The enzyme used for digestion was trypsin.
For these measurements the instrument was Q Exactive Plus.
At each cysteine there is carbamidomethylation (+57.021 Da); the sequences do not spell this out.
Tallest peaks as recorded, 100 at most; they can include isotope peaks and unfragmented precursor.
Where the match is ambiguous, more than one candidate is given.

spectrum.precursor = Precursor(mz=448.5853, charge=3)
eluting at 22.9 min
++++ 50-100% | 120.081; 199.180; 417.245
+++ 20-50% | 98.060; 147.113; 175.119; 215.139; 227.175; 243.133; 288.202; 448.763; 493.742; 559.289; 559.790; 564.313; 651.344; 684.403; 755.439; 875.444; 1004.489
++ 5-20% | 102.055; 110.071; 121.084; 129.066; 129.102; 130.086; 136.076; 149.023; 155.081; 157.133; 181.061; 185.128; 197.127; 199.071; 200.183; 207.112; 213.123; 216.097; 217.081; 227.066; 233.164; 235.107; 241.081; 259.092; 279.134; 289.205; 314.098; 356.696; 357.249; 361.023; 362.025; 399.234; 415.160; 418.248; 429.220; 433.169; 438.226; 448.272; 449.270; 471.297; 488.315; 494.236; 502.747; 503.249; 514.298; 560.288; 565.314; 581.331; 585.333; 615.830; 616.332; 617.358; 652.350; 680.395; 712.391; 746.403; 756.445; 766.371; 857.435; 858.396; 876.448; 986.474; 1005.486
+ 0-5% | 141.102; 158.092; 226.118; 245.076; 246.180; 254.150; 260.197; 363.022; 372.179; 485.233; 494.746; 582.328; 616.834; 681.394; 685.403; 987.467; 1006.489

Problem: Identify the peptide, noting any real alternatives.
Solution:
* LLIEEEENKVK - high, 99%

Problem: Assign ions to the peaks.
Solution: 102.055 imm E, 129.102 y1-18, 130.086 y1-17, 147.113 y1, 199.180 a2, 200.183 a2 M+1, 227.175 b2, 246.180 y2, 357.249 y3-17, 429.220 y7-18^2, 438.226 y7^2, 488.315 y4, 493.742 y8-18^2, 494.236 y8-17^2, 502.747 y8^2, 503.249 y8^2 M+1, 559.289 y9^2, 559.790 y9^2 M+1, 560.288 y9^2 M+2, 615.830 y10^2, 616.332 y10^2 M+1, 616.834 y10^2 M+2, 617.358 y5, 746.403 y6, 857.435 y7-18, 875.444 y7, 876.448 y7 M+1, 986.474 y8-18, 1004.489 y8, 1005.486 y8 M+1, 1006.489 y8 M+2

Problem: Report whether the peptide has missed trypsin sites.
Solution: 1 missed, following K9.

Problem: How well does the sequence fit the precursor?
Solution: That is an error of -0.2 ppm, since the calculated m/z is 448.5854.